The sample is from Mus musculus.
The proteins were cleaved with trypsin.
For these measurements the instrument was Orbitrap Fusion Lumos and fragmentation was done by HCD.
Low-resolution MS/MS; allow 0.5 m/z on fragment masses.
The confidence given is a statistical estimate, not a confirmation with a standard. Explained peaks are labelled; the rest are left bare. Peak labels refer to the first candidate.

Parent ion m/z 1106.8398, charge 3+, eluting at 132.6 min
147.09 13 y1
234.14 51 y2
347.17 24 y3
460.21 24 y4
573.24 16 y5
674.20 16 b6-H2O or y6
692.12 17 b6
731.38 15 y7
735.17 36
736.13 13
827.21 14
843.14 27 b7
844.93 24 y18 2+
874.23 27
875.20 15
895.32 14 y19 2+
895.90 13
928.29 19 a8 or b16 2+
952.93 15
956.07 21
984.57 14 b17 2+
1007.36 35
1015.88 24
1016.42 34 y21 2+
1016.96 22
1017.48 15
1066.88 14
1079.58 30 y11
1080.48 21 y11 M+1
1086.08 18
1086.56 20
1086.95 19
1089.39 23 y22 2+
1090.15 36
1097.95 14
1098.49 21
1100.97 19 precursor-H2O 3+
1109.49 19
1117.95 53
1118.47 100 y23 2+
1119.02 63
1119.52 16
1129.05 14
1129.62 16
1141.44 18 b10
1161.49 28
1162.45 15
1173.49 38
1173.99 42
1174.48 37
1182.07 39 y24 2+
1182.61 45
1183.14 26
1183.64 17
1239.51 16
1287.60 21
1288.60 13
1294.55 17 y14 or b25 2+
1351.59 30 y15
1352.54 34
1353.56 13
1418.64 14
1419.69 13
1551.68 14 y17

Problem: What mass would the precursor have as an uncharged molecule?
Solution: The calculation (m/z − 1.00728) × 3 returns 3317.498 Da.

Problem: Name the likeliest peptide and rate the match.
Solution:
1) EAESC[+57.0215]DC[+47.9847]LQGFQLTHSLGGGTGSGM[+15.9949]GTLLISK (fairly confident, 85%)

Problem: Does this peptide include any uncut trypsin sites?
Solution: It has none.

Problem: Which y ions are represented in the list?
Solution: y1, y2, y3, y4, y5, y7, y11, y15, y17, y18, y19, y21, y22, y23 and y24.